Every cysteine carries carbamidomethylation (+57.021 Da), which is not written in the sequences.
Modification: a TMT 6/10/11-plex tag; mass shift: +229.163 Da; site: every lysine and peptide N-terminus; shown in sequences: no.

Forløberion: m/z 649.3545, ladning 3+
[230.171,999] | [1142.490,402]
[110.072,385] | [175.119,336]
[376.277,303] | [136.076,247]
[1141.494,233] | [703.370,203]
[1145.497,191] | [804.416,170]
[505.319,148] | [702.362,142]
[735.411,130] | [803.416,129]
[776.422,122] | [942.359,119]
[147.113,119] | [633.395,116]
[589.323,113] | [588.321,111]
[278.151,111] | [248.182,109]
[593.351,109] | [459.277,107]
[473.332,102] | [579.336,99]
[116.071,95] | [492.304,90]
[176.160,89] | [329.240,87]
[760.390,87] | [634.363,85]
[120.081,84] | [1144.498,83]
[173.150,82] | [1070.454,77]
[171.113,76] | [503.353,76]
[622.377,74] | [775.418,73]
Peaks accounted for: y(1) at 376.277, y(2) at 505.319, y(3) at 634.363, y(4) at 735.411, b(2) at 459.277, b(3) at 588.321, b(4) at 702.362, b(5) at 803.416, a(5) at 775.418, tag ion at 230.171
Best hit: TQENTPPTLTEEK (very strong, 99%)
Modified residues: only the fixed ones; Theoretical neutral mass: 1945.0410 Da; Error: +0.4 ppm; Intensity explained: 34%; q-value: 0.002; From protein: Calcium uniporter protein, mitochondrial (MCU, Q8IQ70); Protein positions: 348-360; Taxon: Drosophila melanogaster; Neutral mass: 1945.042 Da; Residues the ladder does not order: T1-Q2, P6-L9

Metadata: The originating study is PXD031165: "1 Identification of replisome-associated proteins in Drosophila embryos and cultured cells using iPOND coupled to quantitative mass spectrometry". The sample derives from Drosophila melanogaster. Sample details: extract: iPOND streptavidin pull-down of EdU-labelled nascent chromatin; multiplexed conditions: EdU pulse and thymidine chase replicates. Protein digestion was performed with trypsin. Fragmentation was done with HCD.